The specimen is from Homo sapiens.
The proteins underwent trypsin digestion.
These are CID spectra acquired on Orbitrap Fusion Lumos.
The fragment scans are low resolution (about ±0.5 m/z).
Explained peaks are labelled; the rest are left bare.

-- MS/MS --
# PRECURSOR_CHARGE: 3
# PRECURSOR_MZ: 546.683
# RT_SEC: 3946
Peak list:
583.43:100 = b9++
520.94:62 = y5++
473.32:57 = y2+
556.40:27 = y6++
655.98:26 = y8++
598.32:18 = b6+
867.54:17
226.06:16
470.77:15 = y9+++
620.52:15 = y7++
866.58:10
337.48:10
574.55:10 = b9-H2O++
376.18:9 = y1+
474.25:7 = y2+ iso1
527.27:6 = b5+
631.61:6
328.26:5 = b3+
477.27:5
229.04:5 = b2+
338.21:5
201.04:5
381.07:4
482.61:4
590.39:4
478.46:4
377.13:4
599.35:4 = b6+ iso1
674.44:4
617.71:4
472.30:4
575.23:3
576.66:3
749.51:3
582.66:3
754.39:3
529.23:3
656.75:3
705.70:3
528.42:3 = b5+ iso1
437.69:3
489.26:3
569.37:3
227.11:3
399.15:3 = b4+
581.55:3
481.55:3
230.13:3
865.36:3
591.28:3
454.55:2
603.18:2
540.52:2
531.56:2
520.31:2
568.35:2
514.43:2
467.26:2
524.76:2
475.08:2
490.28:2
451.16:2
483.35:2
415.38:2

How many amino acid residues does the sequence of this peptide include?
The peptide is 11 residues long.

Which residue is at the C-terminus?
Lysine [K].

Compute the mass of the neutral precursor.
1637.027 Da, from (m/z − 1.00728) × 3.

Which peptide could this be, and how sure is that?
DLVAQAPLK(+229.16)PK(+229.16) - confident

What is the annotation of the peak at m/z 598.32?
m/z: 598.32 | Ion: b6+ | Description: the first 6 residues (DLVAQA), charge 1+

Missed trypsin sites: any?
Missed cleavages: none.

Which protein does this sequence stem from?
Metastasis-associated protein MTA2 (MTA2, O94776), residues 523 to 533.